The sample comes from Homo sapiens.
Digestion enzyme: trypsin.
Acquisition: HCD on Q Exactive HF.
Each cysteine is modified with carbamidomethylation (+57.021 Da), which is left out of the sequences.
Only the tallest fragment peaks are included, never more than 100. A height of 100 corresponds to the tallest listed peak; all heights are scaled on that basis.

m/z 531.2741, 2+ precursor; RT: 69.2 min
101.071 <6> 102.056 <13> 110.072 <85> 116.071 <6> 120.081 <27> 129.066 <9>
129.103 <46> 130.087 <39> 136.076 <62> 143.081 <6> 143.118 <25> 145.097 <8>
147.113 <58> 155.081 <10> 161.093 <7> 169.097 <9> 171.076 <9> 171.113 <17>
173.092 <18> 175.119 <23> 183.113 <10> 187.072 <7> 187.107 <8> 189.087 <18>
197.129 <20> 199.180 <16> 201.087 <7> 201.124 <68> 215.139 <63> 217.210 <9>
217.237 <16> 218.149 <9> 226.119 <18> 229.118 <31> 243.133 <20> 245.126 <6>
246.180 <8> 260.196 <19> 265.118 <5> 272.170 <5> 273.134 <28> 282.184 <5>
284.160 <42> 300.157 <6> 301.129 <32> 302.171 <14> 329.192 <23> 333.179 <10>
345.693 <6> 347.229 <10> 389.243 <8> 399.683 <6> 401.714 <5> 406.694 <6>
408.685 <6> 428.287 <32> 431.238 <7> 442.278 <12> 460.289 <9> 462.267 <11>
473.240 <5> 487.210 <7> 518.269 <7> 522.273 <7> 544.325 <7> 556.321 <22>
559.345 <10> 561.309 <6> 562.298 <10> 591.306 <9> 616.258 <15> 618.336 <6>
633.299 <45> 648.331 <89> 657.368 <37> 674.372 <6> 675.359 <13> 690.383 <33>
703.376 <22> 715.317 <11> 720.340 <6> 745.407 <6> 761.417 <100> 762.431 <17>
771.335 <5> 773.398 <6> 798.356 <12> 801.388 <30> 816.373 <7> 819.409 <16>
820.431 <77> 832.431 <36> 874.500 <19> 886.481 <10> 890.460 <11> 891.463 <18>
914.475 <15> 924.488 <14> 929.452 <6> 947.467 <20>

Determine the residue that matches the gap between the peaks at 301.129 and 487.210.
The distance between the peaks is 186.081, which fits the residue mass of tryptophan (W), 186.079.

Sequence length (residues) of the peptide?
Residues: 8.

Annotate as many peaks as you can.
761.417 (y(6)), 110.072 (imm(H)), 215.139 (y(4)-NH3 2+), 136.076 (imm(Y)), 147.113 (y(1)), 129.103 (y(1)-H2O), 130.087 (y(1)-NH3), 301.129 (b(2)), 428.287 (y(4)-H2O), 273.134 (a(2)), 616.258 (b(4)), 924.488 (y(7)), 102.056 (imm(E)), 798.356 (b(6)-H2O), 715.317 (b(5)), 347.229 (y(3)), 246.180 (y(2)), 522.273 (precursor-H2O 2+), 487.210 (b(3)), 816.373 (b(6)), 399.683 (b(6)-H2O 2+), 408.685 (b(6) 2+)

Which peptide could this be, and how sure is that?
HYWEVTVK (prob. 99%)
Likely also present: EIYTNLGPR (2+, m/z 531.78): 175.119 (y(1)), 243.133 (b(2)), 272.170 (y(2)), 329.192 (y(3)), 442.278 (y(4)), 556.321 (y(5)), 657.368 (y(6)), 820.431 (y(7))